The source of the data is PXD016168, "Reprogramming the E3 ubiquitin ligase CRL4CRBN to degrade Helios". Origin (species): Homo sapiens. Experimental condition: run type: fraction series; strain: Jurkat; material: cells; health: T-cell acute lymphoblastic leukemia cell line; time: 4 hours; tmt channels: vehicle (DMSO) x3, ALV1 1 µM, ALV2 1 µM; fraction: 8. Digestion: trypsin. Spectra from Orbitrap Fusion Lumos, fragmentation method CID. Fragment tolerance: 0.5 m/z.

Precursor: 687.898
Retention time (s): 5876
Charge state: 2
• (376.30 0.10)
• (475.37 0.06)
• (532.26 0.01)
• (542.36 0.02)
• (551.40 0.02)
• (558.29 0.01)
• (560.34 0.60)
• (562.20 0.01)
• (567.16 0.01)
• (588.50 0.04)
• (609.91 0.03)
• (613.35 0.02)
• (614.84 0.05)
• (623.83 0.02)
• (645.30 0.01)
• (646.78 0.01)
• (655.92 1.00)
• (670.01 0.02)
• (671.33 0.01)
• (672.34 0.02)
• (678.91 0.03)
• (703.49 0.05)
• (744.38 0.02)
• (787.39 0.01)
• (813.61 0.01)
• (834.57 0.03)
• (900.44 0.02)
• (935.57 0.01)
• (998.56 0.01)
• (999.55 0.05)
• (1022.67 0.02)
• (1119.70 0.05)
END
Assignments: {"y1": 376.30, "y2": 475.37, "y8-H2O++": 551.40, "y8++": 560.34, "y3": 588.50, "y9++": 609.91, "b7": 672.34, "precursor-H2O++": 678.91, "y4": 703.49, "b8": 787.39, "y5": 834.57, "b9": 900.44, "b10": 999.55, "y8": 1119.70}
Possible identities: {"VGVPSTMDLVK(tmt)": "99%"}
PTMs: a TMT 6/10/11-plex tag on K11 | Molecular formula: C58[13C]4H108N13[15N]O18S | Monoisotopic mass: 1373.7791 Da | Matched intensity: 47% | Backbone bonds with an ion: 7 of 10 | From protein: ATP-dependent RNA helicase DDX50 (DDX50, Q9BQ39) | Position in protein: 514-524 | Organism: Homo sapiens | Measured neutral mass: 1373.781 Da